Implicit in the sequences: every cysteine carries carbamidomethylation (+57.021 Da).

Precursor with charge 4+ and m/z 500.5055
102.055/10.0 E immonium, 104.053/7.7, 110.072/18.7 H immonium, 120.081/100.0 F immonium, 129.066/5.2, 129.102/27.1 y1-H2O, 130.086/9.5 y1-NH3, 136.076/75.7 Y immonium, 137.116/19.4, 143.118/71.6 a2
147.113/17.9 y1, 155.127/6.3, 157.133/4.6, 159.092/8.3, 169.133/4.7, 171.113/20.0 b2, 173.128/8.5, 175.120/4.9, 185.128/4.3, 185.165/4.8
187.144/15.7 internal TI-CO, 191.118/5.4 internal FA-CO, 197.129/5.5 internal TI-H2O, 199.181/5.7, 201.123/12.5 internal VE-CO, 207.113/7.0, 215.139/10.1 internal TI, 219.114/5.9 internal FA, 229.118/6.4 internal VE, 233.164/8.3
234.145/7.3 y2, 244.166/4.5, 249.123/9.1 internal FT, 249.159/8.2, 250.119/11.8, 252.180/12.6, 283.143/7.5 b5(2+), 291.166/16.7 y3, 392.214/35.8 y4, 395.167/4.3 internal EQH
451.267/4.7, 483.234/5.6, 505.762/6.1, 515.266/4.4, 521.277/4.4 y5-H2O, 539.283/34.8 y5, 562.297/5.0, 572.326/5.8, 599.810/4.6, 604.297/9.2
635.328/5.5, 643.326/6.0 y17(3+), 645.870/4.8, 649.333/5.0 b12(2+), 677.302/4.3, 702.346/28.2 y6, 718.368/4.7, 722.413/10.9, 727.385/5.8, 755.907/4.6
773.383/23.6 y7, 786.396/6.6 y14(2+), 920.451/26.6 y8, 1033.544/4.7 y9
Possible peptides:
  AVEQHN(deam)GKTIFAYFTGSK 0.95
Error: +4.1 ppm | Matched intensity: 74% | Backbone bonds with an ion: 13 of 17 | Observed mass: 1997.993 Da | Order not shown by the fragments: E3-Q4, N6-T9

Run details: The sample was sourced from Homo sapiens. The sample: material: prostate tissue, FFPE radical prostatectomy; extract: whole cell protein extract, FASP digest; method: super-SILAC spike-in, SAX fractionation, Q Exactive. Proteolytic enzyme: trypsin. Tandem mass spectra were obtained by HCD.